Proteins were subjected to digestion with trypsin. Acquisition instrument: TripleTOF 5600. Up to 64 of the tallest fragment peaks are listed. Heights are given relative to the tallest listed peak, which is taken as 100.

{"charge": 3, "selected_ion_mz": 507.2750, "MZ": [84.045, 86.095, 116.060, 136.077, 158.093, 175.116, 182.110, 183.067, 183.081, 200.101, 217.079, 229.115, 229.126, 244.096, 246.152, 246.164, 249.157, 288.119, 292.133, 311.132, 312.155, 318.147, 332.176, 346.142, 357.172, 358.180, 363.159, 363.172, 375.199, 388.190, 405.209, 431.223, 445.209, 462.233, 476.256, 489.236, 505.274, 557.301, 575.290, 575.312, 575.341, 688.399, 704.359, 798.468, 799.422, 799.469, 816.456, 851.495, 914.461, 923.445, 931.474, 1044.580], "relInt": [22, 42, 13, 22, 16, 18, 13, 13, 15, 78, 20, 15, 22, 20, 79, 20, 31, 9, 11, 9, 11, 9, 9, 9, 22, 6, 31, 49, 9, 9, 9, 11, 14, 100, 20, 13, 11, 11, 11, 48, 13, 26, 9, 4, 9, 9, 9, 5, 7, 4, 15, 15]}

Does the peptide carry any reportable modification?
Negative.

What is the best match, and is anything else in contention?
AQYLIDQLLSEAR - 99%

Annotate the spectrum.
Imm-E-H2O (84.05), Imm-L/I (86.10), Imm-Y (136.08), y1-NH3 (158.09), y1 (175.12), b2 (200.10), y2-NH3 (229.13), y2 (246.15), int SEA (288.12), b3-NH3 (346.14), b3 (363.17), y3 (375.20), int QYL (405.21), y4-NH3 (445.21), y4 (462.23), b4 (476.26), y5-H2O (557.30), y5 (575.31), y6 (688.40), b6 (704.36), y7-NH3 (799.42), y7 (816.46), y8-NH3 (914.46), y8 (931.47), y9 (1044.58)